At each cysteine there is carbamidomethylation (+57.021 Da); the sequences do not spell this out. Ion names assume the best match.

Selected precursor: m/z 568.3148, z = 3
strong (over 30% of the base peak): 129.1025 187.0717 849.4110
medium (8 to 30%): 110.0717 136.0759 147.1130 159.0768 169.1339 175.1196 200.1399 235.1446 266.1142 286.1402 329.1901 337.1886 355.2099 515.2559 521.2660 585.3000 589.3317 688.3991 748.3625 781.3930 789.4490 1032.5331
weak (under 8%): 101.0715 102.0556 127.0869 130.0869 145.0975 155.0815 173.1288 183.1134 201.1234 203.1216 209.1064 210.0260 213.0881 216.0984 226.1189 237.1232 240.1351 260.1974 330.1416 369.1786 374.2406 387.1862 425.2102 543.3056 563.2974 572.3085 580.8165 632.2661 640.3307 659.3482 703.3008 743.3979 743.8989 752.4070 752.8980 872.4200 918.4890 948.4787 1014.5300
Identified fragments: imm(Q) (101.0715), imm(E) (102.0556), y1-H2O+ (129.1025), y1-NH3+ (130.0869), y1+ (147.1130), b2-NH3+ (183.1134), b2+ (200.1399), y2+ (260.1974), int SQN (330.1416), y3+ (374.2406), y5-NH3+ (572.3085), y10++ (580.8165), y5+ (589.3317), y6+ (688.3991), y13-H2O++ (743.3979), y13-NH3++ (743.8989), y13++ (752.4070), y7+ (789.4490), y8+ (918.4890), y9-H2O+ (1014.5300), y9+ (1032.5331)
Hits:
- AKETLKNETVSQNLK	0.99
Modifications: none
Elemental formula: C72H127N21O26
Mass error: -2.1 ppm
Bond coverage: 10 of 14
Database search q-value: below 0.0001
Measured neutral mass: 1701.923 Da
Residues whose order the peaks leave open: A1-K2, E3-L5, S11-Q12

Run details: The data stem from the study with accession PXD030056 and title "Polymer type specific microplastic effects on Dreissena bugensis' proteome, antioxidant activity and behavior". Sampled organism(s): Dreissena rostriformis bugensis. Recorded for this sample: material: digestive gland. Proteolysis: trypsin. Acquisition instrument: Q Exactive HF-X.